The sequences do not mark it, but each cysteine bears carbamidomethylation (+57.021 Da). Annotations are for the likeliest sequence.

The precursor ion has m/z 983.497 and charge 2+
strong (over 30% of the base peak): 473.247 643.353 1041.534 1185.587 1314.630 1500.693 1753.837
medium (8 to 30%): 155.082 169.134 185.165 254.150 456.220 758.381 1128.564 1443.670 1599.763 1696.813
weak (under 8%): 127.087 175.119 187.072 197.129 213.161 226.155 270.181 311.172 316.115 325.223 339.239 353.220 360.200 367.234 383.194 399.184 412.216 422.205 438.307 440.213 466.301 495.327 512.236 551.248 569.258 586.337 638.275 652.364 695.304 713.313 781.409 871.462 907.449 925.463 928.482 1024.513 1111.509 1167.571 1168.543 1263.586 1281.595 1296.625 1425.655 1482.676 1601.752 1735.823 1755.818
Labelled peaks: 127.087 = GP-CO internal | 155.082 = GP internal | 169.134 = PV-CO internal | 175.119 = y1 | 185.165 = a2 | 187.072 = GE internal | 197.129 = PV internal | 213.161 = b2 | 254.150 = GPV internal | 270.181 = b3 | 311.172 = GPVG internal | 316.115 = GEE internal | 339.239 = a4 | 360.200 = y3 | 367.234 = b4 | 383.194 = PVGE internal | 412.216 = IP(ox)GQ internal | 438.307 = a5 | 456.220 = y4-NH3 | 466.301 = b5 | 473.247 = y4 | 512.236 = PVGEE internal | 569.258 = PVGEEG internal | 586.337 = y5 | 643.353 = y6 | 652.364 = b7 | 758.381 = y7 | 781.409 = b8 | 871.462 = y8 | 907.449 = b10-H2O | 925.463 = b10 | 928.482 = y9 | 1024.513 = y10-NH3 | 1041.534 = y10 | 1128.564 = y11 | 1167.571 = y12-H2O | 1185.587 = y12 | 1296.625 = y13-H2O | 1314.630 = y13 | 1425.655 = y14-H2O | 1443.670 = y14 | 1482.676 = y15-H2O | 1500.693 = y15 | 1599.763 = y16 | 1696.813 = y17 | 1735.823 = y18-H2O | 1753.837 = y18
Peptide matches:
* VIGPVGEEGSP(ox)GLDGIP(ox)GQR	90%
Modified residues: oxidation on P11 and oxidation on P17; Calculated mass: 1964.9803 Da; Matched intensity: 92%; Source protein: Collagen alpha-1(IV) chain (LOC113501211, A0A7E5WD26); Protein positions: 464-483; Species: Trichoplusia ni; Measured neutral mass: 1964.979 Da; Order taken from the database: V1-I2, G18-Q19

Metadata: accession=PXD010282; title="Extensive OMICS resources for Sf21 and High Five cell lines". Species listed for the study: Spodoptera frugiperda and Trichoplusia ni. Recorded for this sample: strain: High Five; material: cells; extract: tryptic peptides, high pH reversed-phase prefractionated; method: MaxQuant Andromeda peak list, HCD FTMS. The protease here was trypsin. Peaks come from MaxQuant's processed lists, in which most multiply charged fragments are given as 1+.